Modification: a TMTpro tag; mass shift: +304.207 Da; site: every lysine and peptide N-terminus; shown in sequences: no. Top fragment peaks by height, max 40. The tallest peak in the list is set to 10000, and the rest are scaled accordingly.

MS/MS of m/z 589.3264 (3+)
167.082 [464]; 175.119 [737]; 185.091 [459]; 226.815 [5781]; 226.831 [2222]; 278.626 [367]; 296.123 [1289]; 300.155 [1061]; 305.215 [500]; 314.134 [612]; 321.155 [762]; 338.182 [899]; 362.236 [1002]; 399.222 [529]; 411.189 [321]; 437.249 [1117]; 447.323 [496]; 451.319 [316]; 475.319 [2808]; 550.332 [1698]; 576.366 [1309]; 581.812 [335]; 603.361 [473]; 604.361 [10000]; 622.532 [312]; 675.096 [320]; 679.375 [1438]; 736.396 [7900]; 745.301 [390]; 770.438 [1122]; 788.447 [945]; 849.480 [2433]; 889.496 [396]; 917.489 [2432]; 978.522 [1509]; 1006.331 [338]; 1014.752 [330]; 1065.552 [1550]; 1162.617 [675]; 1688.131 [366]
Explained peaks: 175.119 (y1); 338.182 (y2); 437.249 (y3); 550.332 (y4); 679.375 (y5); 736.396 (y6); 849.480 (y7); 978.522 (y8); 1065.552 (y9); 1162.617 (y10); 581.812 (y10++); 362.236 (b1); 475.319 (b2); 604.361 (b3); 788.447 (b5); 917.489 (b6); 321.155 (y2-NH3); 770.438 (b5-H2O); 447.323 (a2); 576.366 (a3); 889.496 (a6); 167.082 (internal PS-H2O); 185.091 (internal PS); 296.123 (internal EPS-H2O); 300.155 (internal ELG); 314.134 (internal EPS); 399.222 (internal GELV); 305.215 (whole tag)
Putative peptide: GLEPSELGELVYR
Reliability: 0.99
Chemical formula: C73[13C]7H129N17[15N]2O25
Calculated mass: 1764.9583 Da
Error: -0.5 ppm
Matched intensity: 80%
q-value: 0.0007
Precursor neutral mass: 1764.957 Da
Order not shown by the fragments: none

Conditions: Proteolysis: trypsin. Measured on Orbitrap Fusion Lumos.